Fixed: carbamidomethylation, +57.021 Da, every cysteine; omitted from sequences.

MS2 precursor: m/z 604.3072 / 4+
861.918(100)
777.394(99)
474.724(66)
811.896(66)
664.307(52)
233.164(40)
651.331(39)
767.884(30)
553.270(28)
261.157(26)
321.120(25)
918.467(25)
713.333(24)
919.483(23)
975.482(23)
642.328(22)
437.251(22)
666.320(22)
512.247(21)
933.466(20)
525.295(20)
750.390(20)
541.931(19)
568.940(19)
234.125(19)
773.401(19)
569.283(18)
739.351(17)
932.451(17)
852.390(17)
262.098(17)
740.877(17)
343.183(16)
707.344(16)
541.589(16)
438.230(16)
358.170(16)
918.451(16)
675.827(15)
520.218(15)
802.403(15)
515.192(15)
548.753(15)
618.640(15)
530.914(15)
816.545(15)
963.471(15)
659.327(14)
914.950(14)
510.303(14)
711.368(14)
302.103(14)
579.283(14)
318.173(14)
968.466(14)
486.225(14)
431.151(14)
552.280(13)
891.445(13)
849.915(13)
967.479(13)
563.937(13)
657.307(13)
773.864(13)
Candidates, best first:
- FLGFNLTSGGHLTHGSHVNFSGK (fairly high, 90%)
Molecular formula: C109H160N32O31
Calculated mass: 2413.1927 Da
Precursor error: +2.9 ppm
Cleavages seen: 9 of 22
Residues whose order the peaks leave open: F1-L2, G3-F4, T7-S8, G9-H11, L12-H14, G15-V18, F20-K23
Peak annotations:
861.918(100) "y17^2"
777.394(99) "none"
474.724(66) "none"
811.896(66) "none"
664.307(52) "none"
233.164(40) "a2"
651.331(39) "none"
767.884(30) "y15^2"
553.270(28) "none"
261.157(26) "b2"
321.120(25) "none"
918.467(25) "y18^2"
713.333(24) "none"
919.483(23) "b9-H2O"
975.482(23) "y19^2"
642.328(22) "y12^2"
437.251(22) "none"
666.320(22) "none"
512.247(21) "y15^3"
933.466(20) "none"
525.295(20) "none"
750.390(20) "none"
541.931(19) "none"
568.940(19) "none"
234.125(19) "none"
773.401(19) "none"
569.283(18) "none"
739.351(17) "none"
932.451(17) "y9"
852.390(17) "none"
262.098(17) "none"
740.877(17) "none"
343.183(16) "none"
707.344(16) "none"
541.589(16) "none"
438.230(16) "y4"
358.170(16) "none"
918.451(16) "none"
675.827(15) "none"
520.218(15) "none"
802.403(15) "y16-H2O^2"
515.192(15) "none"
548.753(15) "none"
618.640(15) "none"
530.914(15) "none"
816.545(15) "none"
963.471(15) "none"
659.327(14) "none"
914.950(14) "none"
510.303(14) "none"
711.368(14) "none"
302.103(14) "none"
579.283(14) "b5"
318.173(14) "none"
968.466(14) "none"
486.225(14) "none"
431.151(14) "none"
552.280(13) "y5"
891.445(13) "none"
849.915(13) "none"
967.479(13) "none"
563.937(13) "none"
657.307(13) "none"
773.864(13) "none"

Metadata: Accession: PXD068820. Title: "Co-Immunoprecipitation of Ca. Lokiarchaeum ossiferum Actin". The material is from Candidatus Lokiarchaeum ossiferum. Experimental condition: material: formaldehyde-crosslinked cell lysate; treatment: anti-Lokiactin antibody pull-down; extract: immunoprecipitation, on-bead digest. Proteolytic enzyme: trypsin. Measurements were performed with timsTOF HT as the instrument.